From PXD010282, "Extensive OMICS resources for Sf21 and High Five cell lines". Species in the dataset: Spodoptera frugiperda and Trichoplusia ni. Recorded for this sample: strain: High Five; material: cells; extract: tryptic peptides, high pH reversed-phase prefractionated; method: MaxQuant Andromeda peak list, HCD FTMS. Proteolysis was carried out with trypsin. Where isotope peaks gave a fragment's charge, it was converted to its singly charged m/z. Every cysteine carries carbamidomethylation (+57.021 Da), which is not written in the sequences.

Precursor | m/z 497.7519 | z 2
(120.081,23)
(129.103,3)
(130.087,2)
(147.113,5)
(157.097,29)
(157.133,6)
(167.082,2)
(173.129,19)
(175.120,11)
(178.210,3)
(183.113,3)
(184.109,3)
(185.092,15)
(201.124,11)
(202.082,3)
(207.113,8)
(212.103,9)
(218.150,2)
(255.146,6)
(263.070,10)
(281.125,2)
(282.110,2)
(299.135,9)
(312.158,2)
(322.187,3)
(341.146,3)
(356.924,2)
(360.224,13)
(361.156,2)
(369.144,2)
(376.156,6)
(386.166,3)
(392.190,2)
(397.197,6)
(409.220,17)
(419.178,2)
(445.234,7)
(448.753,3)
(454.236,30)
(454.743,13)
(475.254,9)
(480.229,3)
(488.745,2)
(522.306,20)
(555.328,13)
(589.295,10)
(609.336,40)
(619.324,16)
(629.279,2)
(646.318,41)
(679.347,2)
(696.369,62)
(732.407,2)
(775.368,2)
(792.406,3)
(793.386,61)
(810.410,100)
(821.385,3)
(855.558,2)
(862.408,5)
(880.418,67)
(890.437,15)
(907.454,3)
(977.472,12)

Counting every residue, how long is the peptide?
Number of residues: 9.

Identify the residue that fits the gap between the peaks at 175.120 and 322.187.
A gap of 147.067 fits phenylalanine (F), residue mass 147.068.

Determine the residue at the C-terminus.
That is arginine (R).

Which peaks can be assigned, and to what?
| m/z | ion |
|---|---|
| 175.12 | y1 |
| 322.19 | y2 |
| 409.22 | y3 |
| 522.31 | y4 |
| 609.34 | y5 |
| 696.37 | y6 |
| 810.41 | y7 |
| 907.45 | y8 |
| 454.24 | y8^2 |
| 185.09 | b2 |
| 299.14 | b3 |
| 386.17 | b4 |
| 392.19 | y3-NH3 |
| 679.35 | y6-NH3 |
| 792.41 | y7-H2O |
| 793.39 | y7-NH3 |
| 397.20 | y7-NH3^2 |
| 890.44 | y8-NH3 |
| 445.23 | y8-H2O^2 |
| 167.08 | b2-H2O |
| 281.13 | b3-H2O |
| 282.11 | b3-NH3 |
| 369.14 | b4-NH3 |
| 157.10 | a2 |
| 488.75 | precursor-H2O^2 |
| 173.13 | internal-SL-CO |
| 183.11 | internal-SL-H2O |
| 184.11 | internal-PN-CO |
| 201.12 | internal-SL |
| 202.08 | internal-NS |
| 212.10 | internal-PN |
| 120.08 | immonium F |

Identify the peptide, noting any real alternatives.
SPNSSLSFR
Confidence: 99%
Runners-up: -

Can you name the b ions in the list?
b2, b3 and b4.

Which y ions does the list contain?
y1, y2, y3, y4, y5, y6, y7 and y8.

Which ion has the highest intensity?
It is y7 at m/z 810.410: the last 7 residues (NSSLSFR), charge 1+.

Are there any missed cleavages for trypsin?
No missed cleavages.